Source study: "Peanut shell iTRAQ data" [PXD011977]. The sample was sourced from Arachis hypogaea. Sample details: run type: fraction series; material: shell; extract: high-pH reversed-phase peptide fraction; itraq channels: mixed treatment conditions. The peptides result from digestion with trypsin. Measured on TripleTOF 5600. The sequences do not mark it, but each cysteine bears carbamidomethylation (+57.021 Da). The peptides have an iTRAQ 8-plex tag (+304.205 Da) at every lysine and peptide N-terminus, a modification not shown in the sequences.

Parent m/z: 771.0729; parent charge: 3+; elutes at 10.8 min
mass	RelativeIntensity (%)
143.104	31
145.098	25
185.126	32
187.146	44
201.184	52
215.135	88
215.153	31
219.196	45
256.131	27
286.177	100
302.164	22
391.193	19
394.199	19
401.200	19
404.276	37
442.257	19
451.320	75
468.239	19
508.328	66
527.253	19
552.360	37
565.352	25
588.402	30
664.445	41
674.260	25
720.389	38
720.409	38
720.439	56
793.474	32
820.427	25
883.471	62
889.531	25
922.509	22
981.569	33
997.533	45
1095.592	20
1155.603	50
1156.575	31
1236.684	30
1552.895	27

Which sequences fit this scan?
VLAQENQENSTEVNK (prob. 0.99)

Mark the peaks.
404.276 b1
451.320 y1
565.352 y2
588.402 b3
793.474 y4
981.569 y6
1095.592 y7

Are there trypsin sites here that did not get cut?
No missed sites.

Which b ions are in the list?
b1 and b3.

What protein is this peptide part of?
RRM domain-containing protein (Ahy_B03g067587, A0A445A776), residues 238 to 252 (other genes whose proteins hold it: 1).

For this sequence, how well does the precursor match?
The m/z should be 771.0832 in theory, so the error is -13.3 ppm.